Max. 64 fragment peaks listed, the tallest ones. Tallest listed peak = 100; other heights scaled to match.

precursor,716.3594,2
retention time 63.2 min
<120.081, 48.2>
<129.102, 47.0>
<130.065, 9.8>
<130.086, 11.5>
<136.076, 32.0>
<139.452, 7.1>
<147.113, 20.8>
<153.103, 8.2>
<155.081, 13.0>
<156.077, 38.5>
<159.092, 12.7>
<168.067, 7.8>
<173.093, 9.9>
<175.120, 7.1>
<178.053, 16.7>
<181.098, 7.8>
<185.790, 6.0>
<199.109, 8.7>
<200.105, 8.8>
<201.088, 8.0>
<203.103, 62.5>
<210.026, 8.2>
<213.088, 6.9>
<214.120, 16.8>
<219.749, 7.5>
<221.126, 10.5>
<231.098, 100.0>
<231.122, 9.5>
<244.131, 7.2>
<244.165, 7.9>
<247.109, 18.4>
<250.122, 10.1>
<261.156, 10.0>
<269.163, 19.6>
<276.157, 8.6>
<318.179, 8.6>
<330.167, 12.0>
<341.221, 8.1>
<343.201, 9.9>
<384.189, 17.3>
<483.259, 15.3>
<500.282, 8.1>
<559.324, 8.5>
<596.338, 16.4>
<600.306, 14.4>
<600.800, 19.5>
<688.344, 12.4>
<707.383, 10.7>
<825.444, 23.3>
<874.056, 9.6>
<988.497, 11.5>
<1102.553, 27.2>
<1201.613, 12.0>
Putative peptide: TEVNYTQLVDLH
Est. probability: 0.99
Lower-ranked matches: nothing close
Modifications: none | Monoisotopic mass: 1430.7042 Da | Intensity explained: 49% | Bond coverage: 9 of 11 | From protein: Phospholipid hydroperoxide glutathione peroxidase GPX4 (GPX4, P36969) | Residues: 76-87 | Measured neutral mass: 1430.704 Da | Specificity: one end was not made by the enzyme
Fragment matches:
| m/z | ion |
|---|---|
| 136.076 | imm(Y) |
| 156.077 | y1 |
| 203.103 | a2 |
| 213.088 | b2-H2O |
| 214.120 | internal VN |
| 231.098 | b2 |
| 269.163 | y2 |
| 330.167 | b3 |
| 341.221 | internal QLV |
| 384.189 | y3 |
| 483.259 | y4 |
| 596.338 | y5 |
| 707.383 | y6-NH3 |
| 825.444 | y7 |
| 988.497 | y8 |
| 1102.553 | y9 |
| 1201.613 | y10 |

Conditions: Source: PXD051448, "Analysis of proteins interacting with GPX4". Material from Homo sapiens was analysed. Experimental condition: strain: A375; material: cell lysate; genotype: overexpression of Flag-GPX4; extract: anti-Flag immunoprecipitation. Digestion of the proteins employed trypsin. Fragmentation was carried out by HCD, with LTQ Orbitrap as the instrument.